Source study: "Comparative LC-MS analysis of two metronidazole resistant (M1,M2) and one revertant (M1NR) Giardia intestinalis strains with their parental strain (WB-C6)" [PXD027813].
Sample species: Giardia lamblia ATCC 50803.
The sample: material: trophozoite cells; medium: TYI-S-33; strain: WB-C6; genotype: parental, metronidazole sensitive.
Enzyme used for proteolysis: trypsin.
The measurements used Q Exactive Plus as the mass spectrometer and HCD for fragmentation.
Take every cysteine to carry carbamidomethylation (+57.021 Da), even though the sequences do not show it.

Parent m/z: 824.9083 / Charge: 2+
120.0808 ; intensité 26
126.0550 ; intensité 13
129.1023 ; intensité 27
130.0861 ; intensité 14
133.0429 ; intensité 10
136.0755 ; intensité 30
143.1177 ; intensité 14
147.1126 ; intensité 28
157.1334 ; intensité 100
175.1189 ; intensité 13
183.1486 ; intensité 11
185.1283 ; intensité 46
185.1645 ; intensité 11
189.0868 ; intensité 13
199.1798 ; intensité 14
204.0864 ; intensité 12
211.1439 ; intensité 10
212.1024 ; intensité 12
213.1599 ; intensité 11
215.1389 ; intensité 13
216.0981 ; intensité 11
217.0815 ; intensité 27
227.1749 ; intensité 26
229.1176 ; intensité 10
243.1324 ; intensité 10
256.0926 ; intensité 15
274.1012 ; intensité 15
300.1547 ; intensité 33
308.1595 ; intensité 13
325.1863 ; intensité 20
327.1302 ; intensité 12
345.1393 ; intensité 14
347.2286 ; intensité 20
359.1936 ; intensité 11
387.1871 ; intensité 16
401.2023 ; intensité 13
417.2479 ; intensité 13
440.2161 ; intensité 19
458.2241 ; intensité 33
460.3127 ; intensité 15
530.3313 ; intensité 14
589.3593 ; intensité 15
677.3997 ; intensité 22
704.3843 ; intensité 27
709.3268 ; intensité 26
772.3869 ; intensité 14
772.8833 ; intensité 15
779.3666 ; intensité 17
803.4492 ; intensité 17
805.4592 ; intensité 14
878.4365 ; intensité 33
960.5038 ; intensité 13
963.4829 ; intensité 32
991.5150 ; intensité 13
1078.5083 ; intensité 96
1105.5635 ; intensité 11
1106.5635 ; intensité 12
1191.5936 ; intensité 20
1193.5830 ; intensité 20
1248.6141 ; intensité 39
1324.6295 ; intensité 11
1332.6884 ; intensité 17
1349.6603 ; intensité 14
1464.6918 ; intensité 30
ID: AIDTGIDCVDELTVK, near certain, 99%
PTMs: only the fixed ones
Chemical formula: C69H117N17O27S
Monoisotopic mass: 1647.8026 Da
Precursor error: -0.3 ppm
Explained intensity: 58%
Backbone bonds with an ion: 12 of 14
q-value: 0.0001
Neutral mass: 1647.802 Da
Assignments: 129.10 -> y1-18, 130.09 -> y1-17, 133.04 -> Imm-C(cam), 147.11 -> y1, 157.13 -> a2, 185.13 -> b2, 189.09 -> int(DT-28), 215.14 -> int(LT), 217.08 -> int(DT), 229.12 -> int(ID), 243.13 -> int(EL), 256.09 -> int(DTG-18), 274.10 -> int(DTG), 300.15 -> b3, 347.23 -> y3, 387.19 -> int(IDTG), 401.20 -> b4, 440.22 -> b5-18, 458.22 -> b5, 460.31 -> y4, 589.36 -> y5, 704.38 -> y6, 803.45 -> y7, 963.48 -> y8, 1078.51 -> y9, 1191.59 -> y10, 1248.61 -> y11, 1349.66 -> y12, 1464.69 -> y13